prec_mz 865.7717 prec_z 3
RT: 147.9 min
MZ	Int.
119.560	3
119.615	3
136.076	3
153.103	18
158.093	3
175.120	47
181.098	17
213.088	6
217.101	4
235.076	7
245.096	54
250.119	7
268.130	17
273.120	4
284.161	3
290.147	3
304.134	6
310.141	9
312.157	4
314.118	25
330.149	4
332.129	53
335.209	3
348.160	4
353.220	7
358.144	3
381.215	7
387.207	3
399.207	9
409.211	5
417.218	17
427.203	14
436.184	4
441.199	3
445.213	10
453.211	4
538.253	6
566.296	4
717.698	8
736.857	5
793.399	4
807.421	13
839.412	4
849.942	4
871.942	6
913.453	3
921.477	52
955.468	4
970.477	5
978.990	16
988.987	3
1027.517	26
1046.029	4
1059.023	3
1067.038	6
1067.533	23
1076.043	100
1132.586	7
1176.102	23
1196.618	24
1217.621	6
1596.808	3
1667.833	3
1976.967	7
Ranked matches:
  P[Oxidation]MSLPPDVEFNRPFLC[Carbamidomethyl]ILYDR	0.45
  PM[Oxidation]SLPPDVEFNRPFLC[Carbamidomethyl]ILYDR	0.45
Taxon: Bos taurus
Neutral mass: 2594.293 Da
Assignments under the best match: y1 at 175.12, y2 at 290.15, y3 at 453.21, y4 at 566.30, y6 at 839.41, y9 at 1196.62, y12²⁺ at 807.42, y13²⁺ at 871.94, y14²⁺ at 921.48, y15²⁺ at 978.99, y16²⁺ at 1027.52, y17²⁺ at 1076.04, y18²⁺ at 1132.59, y19²⁺ at 1176.10, b2 at 245.10, b3 at 332.13, b4 at 445.21, y1-NH3 at 158.09, y2-NH3 at 273.12, y3-NH3 at 436.18, y12-NH3 at 1596.81, y15-NH3²⁺ at 970.48, y17-H2O²⁺ at 1067.04, y17-NH3²⁺ at 1067.53, b3-H2O at 314.12, b4-H2O at 427.20, a2 at 217.10, a3 at 304.13, a4 at 417.22, internal PD at 213.09, internal PPD at 310.14, internal PDV at 312.16, internal LC[Carbamidomethyl]I at 387.21, internal PPDV at 409.21, internal PDVE at 441.20, internal PPDVE at 538.25, immonium Y at 136.08

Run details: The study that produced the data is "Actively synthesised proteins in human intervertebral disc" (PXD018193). Organism(s): Homo sapiens. Experimental condition: material: nucleus pulposus; clinical group: adolescent idiopathic scoliosis (young, non-degenerated); treatment: ex vivo explant culture with heavy arginine and lysine in hypoxia (1% oxygen); time: 7 days; medium: arginine- and lysine-free alpha-MEM with 10% dialysed FBS, Arg6 and Lys4. The digestion used trypsin. Measured on Orbitrap Fusion Lumos (HCD).